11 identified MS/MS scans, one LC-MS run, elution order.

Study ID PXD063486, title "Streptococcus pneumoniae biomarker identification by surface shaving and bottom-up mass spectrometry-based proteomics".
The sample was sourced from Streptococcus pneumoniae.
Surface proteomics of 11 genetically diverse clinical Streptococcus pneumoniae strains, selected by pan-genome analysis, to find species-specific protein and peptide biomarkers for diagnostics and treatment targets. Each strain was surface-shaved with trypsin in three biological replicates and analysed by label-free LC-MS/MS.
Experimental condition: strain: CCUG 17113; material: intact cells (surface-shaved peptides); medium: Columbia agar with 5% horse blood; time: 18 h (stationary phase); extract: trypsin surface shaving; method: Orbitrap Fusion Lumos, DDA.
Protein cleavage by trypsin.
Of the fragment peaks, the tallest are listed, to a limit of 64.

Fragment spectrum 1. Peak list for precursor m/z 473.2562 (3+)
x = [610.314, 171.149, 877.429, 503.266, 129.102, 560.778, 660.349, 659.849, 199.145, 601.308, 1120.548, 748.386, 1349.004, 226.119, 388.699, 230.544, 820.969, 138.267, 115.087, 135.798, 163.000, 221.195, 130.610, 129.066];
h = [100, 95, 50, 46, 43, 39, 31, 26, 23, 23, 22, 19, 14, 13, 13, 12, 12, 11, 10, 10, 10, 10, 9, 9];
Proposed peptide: VVVDKETENKEK
Probability: 99%
Alternative assignments: none
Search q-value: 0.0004
Fragment matches: 129.102: y(1)-H2O, 171.149: a(2), 199.145: b(2), 503.266: y(8)(2+), 560.778: y(9)(2+), 601.308: y(10)-H2O(2+), 610.314: y(10)(2+), 659.849: y(11)(2+), 660.349: y(11)(2+) 13C, 748.386: y(6), 877.429: y(7), 1120.548: y(9)

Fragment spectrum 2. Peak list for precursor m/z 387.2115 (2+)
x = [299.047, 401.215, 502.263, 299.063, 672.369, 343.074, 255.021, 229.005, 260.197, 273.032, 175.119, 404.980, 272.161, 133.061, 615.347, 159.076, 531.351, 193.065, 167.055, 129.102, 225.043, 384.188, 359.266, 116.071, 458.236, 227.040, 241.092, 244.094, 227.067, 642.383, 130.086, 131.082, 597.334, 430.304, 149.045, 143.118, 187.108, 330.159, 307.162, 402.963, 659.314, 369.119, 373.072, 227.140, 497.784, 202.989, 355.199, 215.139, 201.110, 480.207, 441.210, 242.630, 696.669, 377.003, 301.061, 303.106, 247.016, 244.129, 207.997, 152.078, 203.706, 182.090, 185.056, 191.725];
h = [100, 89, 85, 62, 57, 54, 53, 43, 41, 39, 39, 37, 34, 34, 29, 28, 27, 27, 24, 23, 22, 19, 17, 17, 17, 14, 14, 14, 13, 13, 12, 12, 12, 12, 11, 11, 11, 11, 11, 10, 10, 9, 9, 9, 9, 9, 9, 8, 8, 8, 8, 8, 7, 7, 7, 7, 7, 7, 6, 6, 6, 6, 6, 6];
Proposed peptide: TGLTPER
Probability: 98%
Alternative assignments: none
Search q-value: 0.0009
Taxon: Streptococcus pneumoniae
Fragment matches: 131.082: a(2), 159.076: b(2), 175.119: y(1), 242.630: y(4)-H2O(2+), 272.161: b(3), 355.199: b(4)-H2O, 384.188: y(3)-NH3, 401.215: y(3), 502.263: y(4), 597.334: y(5)-H2O, 615.347: y(5), 672.369: y(6)

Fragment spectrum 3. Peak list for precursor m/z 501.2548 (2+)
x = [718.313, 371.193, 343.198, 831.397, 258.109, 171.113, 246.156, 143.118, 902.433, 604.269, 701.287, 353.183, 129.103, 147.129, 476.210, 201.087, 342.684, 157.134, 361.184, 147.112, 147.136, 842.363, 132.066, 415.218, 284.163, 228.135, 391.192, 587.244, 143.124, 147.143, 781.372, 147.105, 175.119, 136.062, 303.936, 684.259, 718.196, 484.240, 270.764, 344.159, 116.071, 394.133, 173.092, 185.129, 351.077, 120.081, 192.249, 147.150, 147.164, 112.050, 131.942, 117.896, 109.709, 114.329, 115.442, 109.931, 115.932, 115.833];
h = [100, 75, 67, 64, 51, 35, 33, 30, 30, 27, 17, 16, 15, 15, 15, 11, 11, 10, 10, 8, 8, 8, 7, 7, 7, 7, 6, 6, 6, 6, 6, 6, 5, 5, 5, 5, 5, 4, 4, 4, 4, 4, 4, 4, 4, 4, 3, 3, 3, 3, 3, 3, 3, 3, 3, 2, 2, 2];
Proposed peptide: VAINQDDAR
Probability: 99%
Alternative assignments: none
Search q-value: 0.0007
Taxon: Streptococcus pneumoniae
Fragment matches: 143.118: a(2), 157.134: internal-AI-CO, 171.113: b(2), 175.119: y(1), 185.129: internal-AI, 228.135: internal-IN, 246.156: y(2), 344.159: y(3)-NH3, 361.184: y(3), 476.210: y(4), 587.244: y(5)-NH3, 604.269: y(5), 701.287: y(6)-NH3, 718.313: y(6), 831.397: y(7), 902.433: y(8)

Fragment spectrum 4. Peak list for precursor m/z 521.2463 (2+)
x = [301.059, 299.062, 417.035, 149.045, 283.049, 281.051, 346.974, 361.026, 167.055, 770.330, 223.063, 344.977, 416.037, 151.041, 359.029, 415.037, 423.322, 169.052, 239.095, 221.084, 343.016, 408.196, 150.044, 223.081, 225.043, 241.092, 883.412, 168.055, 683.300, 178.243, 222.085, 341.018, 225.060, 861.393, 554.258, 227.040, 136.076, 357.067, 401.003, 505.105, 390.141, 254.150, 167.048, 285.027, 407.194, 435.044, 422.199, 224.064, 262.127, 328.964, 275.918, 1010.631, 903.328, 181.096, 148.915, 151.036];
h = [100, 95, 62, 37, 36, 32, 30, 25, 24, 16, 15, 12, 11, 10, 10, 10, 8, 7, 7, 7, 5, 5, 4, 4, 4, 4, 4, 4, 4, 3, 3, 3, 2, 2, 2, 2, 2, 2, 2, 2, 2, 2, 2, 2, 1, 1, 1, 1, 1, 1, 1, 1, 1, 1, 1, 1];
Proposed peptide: ASLSEESYR
Probability: 90%
Alternative assignments: none
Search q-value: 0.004
Taxon: Streptococcus pneumoniae
Fragment matches: 136.076: imm Y, 254.150: b(3)-H2O, 408.196: y(3)-NH3, 554.258: y(4), 683.300: y(5), 770.330: y(6), 883.412: y(7)

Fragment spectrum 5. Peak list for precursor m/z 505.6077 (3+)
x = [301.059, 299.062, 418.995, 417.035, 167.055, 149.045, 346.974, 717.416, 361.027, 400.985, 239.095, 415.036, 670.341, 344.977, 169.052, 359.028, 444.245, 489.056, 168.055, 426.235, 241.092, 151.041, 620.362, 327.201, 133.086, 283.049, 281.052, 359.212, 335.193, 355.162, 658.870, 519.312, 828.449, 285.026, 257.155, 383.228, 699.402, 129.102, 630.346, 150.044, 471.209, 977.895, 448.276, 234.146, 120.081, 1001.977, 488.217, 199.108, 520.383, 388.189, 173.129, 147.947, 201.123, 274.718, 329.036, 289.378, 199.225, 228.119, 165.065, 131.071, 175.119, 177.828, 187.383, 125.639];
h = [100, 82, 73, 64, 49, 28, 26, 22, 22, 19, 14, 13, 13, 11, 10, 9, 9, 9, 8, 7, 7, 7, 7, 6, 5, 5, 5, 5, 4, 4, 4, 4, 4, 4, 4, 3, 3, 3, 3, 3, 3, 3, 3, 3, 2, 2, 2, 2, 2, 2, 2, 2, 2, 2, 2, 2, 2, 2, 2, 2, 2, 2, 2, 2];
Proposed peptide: KDVTPEQPTAITSK
Probability: 90%
Alternative assignments: none
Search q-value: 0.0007
Taxon: Streptococcus pneumoniae
Fragment matches: 129.102: y(1)-H2O, 234.146: y(2), 335.193: y(3), 359.212: y(7)(2+), 426.235: b(4)-H2O, 444.245: b(4), 448.276: y(4), 519.312: y(5), 620.362: y(6), 670.341: b(6), 699.402: y(7)-H2O, 717.416: y(7), 828.449: y(8)-NH3

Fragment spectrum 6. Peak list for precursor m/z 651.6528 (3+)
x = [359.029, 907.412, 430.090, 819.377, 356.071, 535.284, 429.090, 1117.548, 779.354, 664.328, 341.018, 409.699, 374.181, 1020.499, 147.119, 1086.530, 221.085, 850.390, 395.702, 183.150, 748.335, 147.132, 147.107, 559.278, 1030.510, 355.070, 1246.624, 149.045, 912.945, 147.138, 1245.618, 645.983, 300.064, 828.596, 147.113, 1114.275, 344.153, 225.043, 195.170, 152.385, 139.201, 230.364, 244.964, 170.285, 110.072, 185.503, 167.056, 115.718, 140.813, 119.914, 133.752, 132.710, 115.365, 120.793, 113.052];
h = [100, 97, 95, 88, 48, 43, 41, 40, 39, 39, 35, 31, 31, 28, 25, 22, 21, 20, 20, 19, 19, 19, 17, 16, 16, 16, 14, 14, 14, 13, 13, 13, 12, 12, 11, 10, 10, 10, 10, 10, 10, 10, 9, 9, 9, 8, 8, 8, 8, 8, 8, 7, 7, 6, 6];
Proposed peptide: QGTNAVHGAPLGADETASTR
Probability: 90%
Alternative assignments: none
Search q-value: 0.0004
Taxon: Streptococcus pneumoniae
Fragment matches: 110.072: imm H, 374.181: b(8)-H2O(2+), 409.699: b(9)-H2O(2+), 535.284: y(5), 559.278: y(11)(2+), 645.983: precursor-NH3(3+), 664.328: y(6), 748.335: b(8)-NH3, 779.354: y(7), 819.377: b(9)-NH3, 850.390: y(8), 907.412: y(9), 912.945: y(19)(2+), 1020.499: y(10), 1086.530: b(12)-NH3, 1117.548: y(11), 1245.618: y(13), 1246.624: y(13) 13C

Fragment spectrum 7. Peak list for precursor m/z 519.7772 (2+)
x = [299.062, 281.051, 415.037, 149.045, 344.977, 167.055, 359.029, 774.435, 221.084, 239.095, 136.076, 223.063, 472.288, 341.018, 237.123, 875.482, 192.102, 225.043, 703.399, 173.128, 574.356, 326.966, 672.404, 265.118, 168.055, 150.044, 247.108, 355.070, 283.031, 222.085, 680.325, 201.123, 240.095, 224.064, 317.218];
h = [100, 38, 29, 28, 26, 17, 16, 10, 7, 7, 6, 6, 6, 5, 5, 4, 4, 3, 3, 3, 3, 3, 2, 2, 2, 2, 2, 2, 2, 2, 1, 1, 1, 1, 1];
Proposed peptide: YTAESVAAVK
Probability: 90%
Alternative assignments: none
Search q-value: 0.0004
Fragment matches: 136.076: imm Y, 237.123: a(2), 247.108: b(2)-H2O, 265.118: b(2), 317.218: y(3), 574.356: y(6), 703.399: y(7), 774.435: y(8), 875.482: y(9)

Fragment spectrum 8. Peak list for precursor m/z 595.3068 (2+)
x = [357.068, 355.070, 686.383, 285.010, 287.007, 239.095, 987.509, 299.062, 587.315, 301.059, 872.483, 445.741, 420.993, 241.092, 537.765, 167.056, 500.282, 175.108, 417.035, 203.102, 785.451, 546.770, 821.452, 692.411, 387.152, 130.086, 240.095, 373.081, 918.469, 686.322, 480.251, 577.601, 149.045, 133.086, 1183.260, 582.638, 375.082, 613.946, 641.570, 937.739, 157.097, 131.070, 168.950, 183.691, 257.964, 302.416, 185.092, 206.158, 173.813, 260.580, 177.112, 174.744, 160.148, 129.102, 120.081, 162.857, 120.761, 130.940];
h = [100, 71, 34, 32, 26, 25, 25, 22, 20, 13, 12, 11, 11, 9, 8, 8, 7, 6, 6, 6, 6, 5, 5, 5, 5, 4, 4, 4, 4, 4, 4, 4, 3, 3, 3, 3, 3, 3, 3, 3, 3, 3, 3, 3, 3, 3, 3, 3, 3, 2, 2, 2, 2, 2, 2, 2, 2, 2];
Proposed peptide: TTDSVVSPVER
Probability: 99%
Alternative assignments: none
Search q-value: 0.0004
Fragment matches: 175.108: a(2), 185.092: b(2)-H2O, 203.102: b(2), 387.152: b(4)-H2O, 500.282: y(4), 587.315: y(5), 686.383: y(6), 785.451: y(7), 872.483: y(8), 987.509: y(9)

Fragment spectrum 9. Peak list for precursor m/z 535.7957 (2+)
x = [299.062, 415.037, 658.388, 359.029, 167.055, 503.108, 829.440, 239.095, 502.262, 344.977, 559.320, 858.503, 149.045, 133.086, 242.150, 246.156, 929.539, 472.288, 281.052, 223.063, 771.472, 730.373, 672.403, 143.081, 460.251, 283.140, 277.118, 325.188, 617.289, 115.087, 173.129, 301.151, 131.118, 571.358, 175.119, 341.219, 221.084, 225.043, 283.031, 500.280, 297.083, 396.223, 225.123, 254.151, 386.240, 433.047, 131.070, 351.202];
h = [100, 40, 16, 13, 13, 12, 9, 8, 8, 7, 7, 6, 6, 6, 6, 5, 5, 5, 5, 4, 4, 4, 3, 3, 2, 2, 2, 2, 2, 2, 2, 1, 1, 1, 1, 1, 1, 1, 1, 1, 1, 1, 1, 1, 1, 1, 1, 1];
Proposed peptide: LQVLDPTER
Probability: 90%
Alternative assignments: none
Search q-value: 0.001
Taxon: Streptococcus pneumoniae
Fragment matches: 175.119: y(1), 225.123: b(2)-NH3, 242.150: b(2), 341.219: b(3), 502.262: y(4), 617.289: y(5), 730.373: y(6), 829.440: y(7)
Likely co-fragmented peptide: AAASIVVVDAR, charge 2, m/z 536.31; its peaks: 143.081: b(2), 246.156: y(2), 301.151: b(4), 460.251: y(4), 559.320: y(5), 658.388: y(6), 771.472: y(7), 858.503: y(8), 929.539: y(9)

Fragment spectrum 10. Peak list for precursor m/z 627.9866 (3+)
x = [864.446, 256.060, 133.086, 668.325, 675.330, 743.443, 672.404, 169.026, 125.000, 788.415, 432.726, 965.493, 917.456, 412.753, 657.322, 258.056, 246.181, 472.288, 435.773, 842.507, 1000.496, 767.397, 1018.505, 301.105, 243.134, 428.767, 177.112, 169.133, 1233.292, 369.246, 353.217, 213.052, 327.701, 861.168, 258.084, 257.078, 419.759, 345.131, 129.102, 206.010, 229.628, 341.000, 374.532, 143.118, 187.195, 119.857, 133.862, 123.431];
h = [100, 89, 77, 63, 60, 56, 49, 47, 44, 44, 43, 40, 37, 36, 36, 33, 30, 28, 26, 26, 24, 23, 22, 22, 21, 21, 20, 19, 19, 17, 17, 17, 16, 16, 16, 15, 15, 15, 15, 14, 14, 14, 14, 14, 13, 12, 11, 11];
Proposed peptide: KTGDTATIETPVGSYDVK
Probability: 90%
Alternative assignments: none
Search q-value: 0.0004
Taxon: Streptococcus pneumoniae
Fragment matches: 129.102: y(1)-H2O, 246.181: y(2), 432.726: y(8)(2+), 657.322: b(7)-H2O, 668.325: y(6), 675.330: b(7), 767.397: y(7), 788.415: b(8), 864.446: y(8), 917.456: b(9), 965.493: y(9), 1000.496: b(10)-H2O, 1018.505: b(10)

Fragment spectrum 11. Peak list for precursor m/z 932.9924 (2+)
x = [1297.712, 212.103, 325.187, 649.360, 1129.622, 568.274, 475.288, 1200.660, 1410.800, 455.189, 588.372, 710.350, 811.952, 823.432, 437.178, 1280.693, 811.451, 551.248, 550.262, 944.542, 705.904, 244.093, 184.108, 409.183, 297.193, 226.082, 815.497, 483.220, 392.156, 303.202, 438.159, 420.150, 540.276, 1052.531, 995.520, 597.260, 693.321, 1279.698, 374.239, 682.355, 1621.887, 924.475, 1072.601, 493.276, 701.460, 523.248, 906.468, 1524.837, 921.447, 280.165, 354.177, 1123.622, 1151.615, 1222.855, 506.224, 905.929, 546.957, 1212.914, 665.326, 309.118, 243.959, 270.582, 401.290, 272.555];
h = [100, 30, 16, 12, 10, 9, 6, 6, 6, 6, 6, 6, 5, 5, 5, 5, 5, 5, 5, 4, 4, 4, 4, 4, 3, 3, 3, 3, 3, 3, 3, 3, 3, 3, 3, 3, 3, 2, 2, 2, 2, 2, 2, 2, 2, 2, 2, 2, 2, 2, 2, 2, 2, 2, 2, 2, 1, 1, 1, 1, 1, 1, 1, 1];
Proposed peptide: ENPNLPAGQENIITAGVK
Probability: 99%
Alternative assignments: none
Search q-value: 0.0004
Taxon: Streptococcus pneumoniae
Fragment matches: 184.108: internal-NP-CO, 212.103: internal-NP, 226.082: b(2)-H2O, 244.093: b(2), 303.202: y(3), 325.187: internal-PNL, 354.177: internal-PAGQ, 374.239: y(4), 437.178: b(4)-H2O, 438.159: b(4)-NH3, 455.189: b(4), 475.288: y(5), 483.220: internal-PAGQE, 493.276: internal-PNLPA, 540.276: a(5), 550.262: b(5)-H2O, 551.248: b(5)-NH3, 568.274: b(5), 588.372: y(6), 597.260: internal-PAGQEN, 649.360: y(13)(2+), 665.326: b(6), 701.460: y(7), 705.904: y(14)(2+), 811.451: y(16)(2+), 811.952: y(16)(2+) 13C, 815.497: y(8), 921.447: b(9), 924.475: precursor-NH3(2+), 944.542: y(9), 1072.601: y(10), 1129.622: y(11), 1200.660: y(12), 1279.698: y(13)-H2O, 1280.693: y(13)-NH3, 1297.712: y(13), 1410.800: y(14), 1524.837: y(15), 1621.887: y(16)